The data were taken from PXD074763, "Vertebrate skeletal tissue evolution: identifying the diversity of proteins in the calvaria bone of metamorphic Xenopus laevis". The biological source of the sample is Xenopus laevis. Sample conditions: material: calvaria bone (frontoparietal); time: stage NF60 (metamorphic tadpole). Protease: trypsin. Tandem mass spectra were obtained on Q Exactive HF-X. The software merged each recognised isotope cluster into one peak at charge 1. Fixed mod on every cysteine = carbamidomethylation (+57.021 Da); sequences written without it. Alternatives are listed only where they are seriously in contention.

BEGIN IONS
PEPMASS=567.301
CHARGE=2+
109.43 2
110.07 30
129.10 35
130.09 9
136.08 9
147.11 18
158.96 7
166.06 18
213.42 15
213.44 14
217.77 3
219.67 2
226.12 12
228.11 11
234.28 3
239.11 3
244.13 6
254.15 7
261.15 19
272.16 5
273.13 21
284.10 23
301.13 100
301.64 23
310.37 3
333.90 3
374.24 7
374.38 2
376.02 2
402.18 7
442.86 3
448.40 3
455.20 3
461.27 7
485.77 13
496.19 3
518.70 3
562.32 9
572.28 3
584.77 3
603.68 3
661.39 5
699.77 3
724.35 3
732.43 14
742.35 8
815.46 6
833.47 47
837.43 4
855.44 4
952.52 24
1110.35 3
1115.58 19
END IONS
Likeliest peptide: YHTAVTSLNK (confidence 99%)
Modified residues: none | Chemical formula: C50H80N14O16 | Share of listed intensity explained: 68% | Backbone bonds with an ion: 9 of 9 | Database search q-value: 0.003
Annotated peaks: 301.13 (b2), 833.47 (y8), 129.10 (y1-H2O), 110.07 (imm. H), 952.52 (y9-H2O), 273.13 (a2), 261.15 (y2), 147.11 (y1), 732.43 (y7), 485.77 (y9^2), 130.09 (y1-NH3), 562.32 (y5), 136.08 (imm. Y), 742.35 (b7-H2O), 254.15 (internal TAV-H2O), 461.27 (y4), 402.18 (b3), 374.24 (y3), 815.46 (y8-H2O), 244.13 (y2-NH3), 661.39 (y6), 272.16 (internal TAV), 855.44 (b8-H2O), 572.28 (b5), 239.11 (internal HT), 455.20 (b4-H2O)